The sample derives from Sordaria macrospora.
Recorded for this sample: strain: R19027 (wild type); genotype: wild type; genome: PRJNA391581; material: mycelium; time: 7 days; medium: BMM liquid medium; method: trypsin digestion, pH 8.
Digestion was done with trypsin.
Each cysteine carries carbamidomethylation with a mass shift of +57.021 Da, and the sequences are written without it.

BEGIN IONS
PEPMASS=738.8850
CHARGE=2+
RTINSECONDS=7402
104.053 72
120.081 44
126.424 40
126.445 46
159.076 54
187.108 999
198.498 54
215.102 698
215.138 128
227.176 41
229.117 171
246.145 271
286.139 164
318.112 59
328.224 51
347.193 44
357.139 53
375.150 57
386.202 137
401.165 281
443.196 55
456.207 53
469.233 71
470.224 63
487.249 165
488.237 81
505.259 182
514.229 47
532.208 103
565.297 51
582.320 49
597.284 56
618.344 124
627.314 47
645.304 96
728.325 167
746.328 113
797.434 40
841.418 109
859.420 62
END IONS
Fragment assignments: 104.053 (immonium M) | 159.076 (internal TG) | 187.108 (a2) | 215.102 (b2) | 215.138 (internal LT) | 227.176 (internal LL) | 229.117 (y2-NH3) | 246.145 (y2) | 286.139 (b3) | 318.112 (internal ADM) | 328.224 (internal LTL) | 347.193 (y3) | 386.202 (y4-H2O) | 401.165 (b4) | 487.249 (y5-H2O) | 488.237 (y5-NH3) | 505.259 (y5) | 532.208 (b5) | 618.344 (y6) | 728.325 (b7-H2O) | 746.328 (b7) | 841.418 (b8-H2O) | 859.420 (b8)
Match: DVADMLTLLTGTNL
Chance of being right: 99%
Alternative assignments: none
Monoisotopic mass: 1475.7541 Da
Mass error: +0.9 ppm
Cleavages seen: 9 of 13
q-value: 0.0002
Source protein: Amidase domain-containing protein (SMACR_07005, A0A8S8ZT19)
Organism: Sordaria macrospora
Neutral mass: 1475.755 Da
Cleavage: one end was not made by the enzyme
Residues whose order the peaks leave open: D1-V2, L6-T7, T10-G11, N13-L14